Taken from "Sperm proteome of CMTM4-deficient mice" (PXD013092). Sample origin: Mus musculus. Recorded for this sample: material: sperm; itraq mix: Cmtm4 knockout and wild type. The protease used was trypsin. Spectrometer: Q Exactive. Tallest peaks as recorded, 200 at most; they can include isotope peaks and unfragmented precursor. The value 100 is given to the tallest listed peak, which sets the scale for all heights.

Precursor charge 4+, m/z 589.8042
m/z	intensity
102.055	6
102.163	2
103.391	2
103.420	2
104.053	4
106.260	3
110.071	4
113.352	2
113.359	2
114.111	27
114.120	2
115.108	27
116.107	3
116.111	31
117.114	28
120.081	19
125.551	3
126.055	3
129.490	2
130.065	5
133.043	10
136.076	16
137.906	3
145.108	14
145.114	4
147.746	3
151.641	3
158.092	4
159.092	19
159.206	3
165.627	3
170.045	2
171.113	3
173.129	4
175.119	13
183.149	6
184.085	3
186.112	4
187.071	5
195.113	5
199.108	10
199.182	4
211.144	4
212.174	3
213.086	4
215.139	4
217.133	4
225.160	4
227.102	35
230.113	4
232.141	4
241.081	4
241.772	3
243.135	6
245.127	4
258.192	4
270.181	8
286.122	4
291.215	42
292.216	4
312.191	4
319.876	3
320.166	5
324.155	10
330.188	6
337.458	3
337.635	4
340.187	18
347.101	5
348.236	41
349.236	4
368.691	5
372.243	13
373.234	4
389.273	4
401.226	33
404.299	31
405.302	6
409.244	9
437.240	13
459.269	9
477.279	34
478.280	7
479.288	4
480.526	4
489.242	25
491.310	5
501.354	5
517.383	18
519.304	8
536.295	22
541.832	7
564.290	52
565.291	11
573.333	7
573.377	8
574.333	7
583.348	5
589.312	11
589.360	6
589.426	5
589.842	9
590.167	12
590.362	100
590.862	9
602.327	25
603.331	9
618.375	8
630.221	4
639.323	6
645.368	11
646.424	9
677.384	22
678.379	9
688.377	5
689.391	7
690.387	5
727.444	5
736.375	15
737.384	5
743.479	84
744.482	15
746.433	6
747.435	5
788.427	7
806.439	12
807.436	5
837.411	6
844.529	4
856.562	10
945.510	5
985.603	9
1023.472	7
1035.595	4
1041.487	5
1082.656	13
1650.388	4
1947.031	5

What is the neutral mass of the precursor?
2355.188 Da. Working: subtract the proton mass 1.00728 from the m/z, then multiply by 4.

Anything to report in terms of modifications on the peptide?
Yes. Reportable: an iTRAQ 4-plex tag on the N-terminus, carbamidomethylation on C7 and an iTRAQ 4-plex tag on K20.

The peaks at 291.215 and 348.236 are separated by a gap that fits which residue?
A gap of 57.021 fits glycine (G), residue mass 57.021.

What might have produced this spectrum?
(itraq4)-GAGAYIC(cam)GEETALIESIEGK(itraq4) (confidence 99%)

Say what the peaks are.
102.06 immonium E, 114.11 reporter ion, 114.12 reporter ion, 115.11 reporter ion, 116.11 reporter ion, 116.11 reporter ion, 117.11 reporter ion, 133.04 immonium C(cam), 136.08 immonium Y, 145.11 cleaved tag, 291.22 y(1), 292.22 y(1) isotope, 330.19 b(3), 347.10 int. C(cam)GE, 348.24 y(2), 349.24 y(2) isotope, 373.23 a(4), 401.23 b(4), 459.27 y(3)-H2O, 477.28 y(3), 478.28 y(3) isotope, 479.29 y(3) 2nd isotope, 536.30 a(5), 564.29 b(5), 565.29 b(5) isotope, 573.33 y(4)-NH3, 788.43 y(6)-H2O, 806.44 y(6), 807.44 y(6) isotope, 837.41 b(7), 1023.47 b(9)

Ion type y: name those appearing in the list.
y1, y2, y3 and y6.

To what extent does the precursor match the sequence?
The error is +0.2 ppm, given a calculated m/z of 589.8041.

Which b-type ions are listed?
b3, b4, b5, b7 and b9.

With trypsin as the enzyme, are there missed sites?
None present.